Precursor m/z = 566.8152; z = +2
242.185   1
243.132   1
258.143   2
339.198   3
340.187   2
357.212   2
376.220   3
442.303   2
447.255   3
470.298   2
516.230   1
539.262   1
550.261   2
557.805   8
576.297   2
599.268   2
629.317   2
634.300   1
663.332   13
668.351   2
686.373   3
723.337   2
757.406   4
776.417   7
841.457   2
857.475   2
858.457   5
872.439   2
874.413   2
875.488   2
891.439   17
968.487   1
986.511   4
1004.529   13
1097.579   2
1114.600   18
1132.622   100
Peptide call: KLDLSEATQK
Chance of being right: 99%
PTMs: none | Chemical formula: C48H85N13O18 | Calculated monoisotopic mass: 1131.6136 Da | Precursor mass error: +2.0 ppm | Backbone bonds with an ion: 9 of 9 | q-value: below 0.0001 | Protein's organism: Caulobacter vibrioides
Ion assignments:
242.185   1 b2
243.132   1 unassigned
258.143   2 y2-17
339.198   3 b3-18
340.187   2 b3-17
357.212   2 b3
376.220   3 y3
442.303   2 a4
447.255   3 y4
470.298   2 b4
516.230   1 unassigned
539.262   1 unassigned
550.261   2 unassigned
557.805   8 p-18^2+
576.297   2 y5
599.268   2 unassigned
629.317   2 unassigned
634.300   1 unassigned
663.332   13 y6
668.351   2 b6-18
686.373   3 b6
723.337   2 unassigned
757.406   4 b7
776.417   7 y7
841.457   2 unassigned
857.475   2 unassigned
858.457   5 b8
872.439   2 unassigned
874.413   2 y8-17
875.488   2 unassigned
891.439   17 y8
968.487   1 b9-18
986.511   4 b9
1004.529   13 y9
1097.579   2 unassigned
1114.600   18 unassigned
1132.622   100 p

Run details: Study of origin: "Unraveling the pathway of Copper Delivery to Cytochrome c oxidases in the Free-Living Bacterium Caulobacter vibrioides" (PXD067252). Organism(s): Caulobacter vibrioides NA1000. Conditions of this sample: strain: NA1000; material: whole cells. Proteolysis: trypsin. The spectra were recorded on timsTOF Pro.